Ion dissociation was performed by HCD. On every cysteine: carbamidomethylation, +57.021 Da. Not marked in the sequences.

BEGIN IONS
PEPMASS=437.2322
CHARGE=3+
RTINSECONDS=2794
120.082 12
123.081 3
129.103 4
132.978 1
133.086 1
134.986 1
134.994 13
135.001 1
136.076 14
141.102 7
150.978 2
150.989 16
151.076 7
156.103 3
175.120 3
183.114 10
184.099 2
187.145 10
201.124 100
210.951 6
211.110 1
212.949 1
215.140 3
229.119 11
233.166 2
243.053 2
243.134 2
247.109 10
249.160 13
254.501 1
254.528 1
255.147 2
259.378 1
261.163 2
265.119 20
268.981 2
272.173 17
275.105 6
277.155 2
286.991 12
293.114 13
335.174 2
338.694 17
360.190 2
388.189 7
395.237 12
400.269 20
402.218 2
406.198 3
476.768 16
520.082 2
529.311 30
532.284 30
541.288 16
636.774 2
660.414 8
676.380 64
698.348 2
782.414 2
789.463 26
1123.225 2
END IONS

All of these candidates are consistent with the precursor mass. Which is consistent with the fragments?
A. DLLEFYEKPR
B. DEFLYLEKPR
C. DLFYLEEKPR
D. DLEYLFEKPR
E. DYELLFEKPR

Answer: D

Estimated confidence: very high
Peak identities: Imm-F 120.08, Imm-Y 136.08, y1 175.12, a2 201.12, b2-H2O 211.11, internal LE-CO 215.14, b2 229.12, internal LF-CO 233.17, internal LE 243.13, internal YL-CO 249.16, y2-NH3 255.15, internal LF 261.16, internal EY-CO 265.12, y2 272.17, internal EY-H2O 275.11, internal YL 277.16, internal EY 293.11, y5 2+ 338.69, internal LEY-H2O 388.19, y6 2+ 395.24, y3 400.27, internal LEY 406.20, y7 2+ 476.77, y4 529.31, y8-H2O 2+ 532.28, y8 2+ 541.29, y5 676.38, y6 789.46